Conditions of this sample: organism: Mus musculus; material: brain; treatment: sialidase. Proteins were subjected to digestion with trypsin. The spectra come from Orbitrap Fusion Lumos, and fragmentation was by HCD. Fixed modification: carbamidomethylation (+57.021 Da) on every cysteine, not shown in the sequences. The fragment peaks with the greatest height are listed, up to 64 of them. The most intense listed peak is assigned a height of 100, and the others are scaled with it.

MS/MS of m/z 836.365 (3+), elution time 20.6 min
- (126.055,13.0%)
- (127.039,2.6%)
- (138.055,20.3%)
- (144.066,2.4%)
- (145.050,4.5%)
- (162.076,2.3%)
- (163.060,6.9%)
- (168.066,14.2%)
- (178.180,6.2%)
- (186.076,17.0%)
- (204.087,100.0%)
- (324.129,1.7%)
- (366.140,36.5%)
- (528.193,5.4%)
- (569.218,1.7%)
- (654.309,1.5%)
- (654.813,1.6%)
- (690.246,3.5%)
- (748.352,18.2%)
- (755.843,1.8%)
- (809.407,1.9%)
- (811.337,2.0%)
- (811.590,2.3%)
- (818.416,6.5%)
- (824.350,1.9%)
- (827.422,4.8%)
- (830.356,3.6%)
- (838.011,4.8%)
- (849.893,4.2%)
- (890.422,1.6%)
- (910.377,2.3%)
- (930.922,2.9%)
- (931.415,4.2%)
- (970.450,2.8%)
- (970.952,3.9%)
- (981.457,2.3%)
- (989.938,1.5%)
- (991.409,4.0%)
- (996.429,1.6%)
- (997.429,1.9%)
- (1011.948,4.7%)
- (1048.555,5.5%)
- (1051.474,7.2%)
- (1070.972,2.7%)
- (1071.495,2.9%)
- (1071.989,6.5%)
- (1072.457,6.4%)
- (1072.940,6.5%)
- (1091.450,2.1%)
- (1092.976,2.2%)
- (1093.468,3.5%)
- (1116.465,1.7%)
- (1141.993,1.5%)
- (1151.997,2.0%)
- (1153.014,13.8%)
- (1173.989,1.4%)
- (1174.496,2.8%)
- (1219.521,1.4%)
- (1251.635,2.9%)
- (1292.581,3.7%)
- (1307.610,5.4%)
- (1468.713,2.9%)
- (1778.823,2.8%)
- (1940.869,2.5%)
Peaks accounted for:
y9: 931.415
y12 +SSN: 1219.521
y22 2+: 1141.993
b16 2+: 824.350
b22 2+: 1116.465
precursor-H2O 3+: 830.356
Candidate peptides:
  SHYSSHSSSNTLSSNASSAHSDEK (prob. 60%)
  something unlisted (prob. 40%)
Precursor neutral mass: 2506.073 Da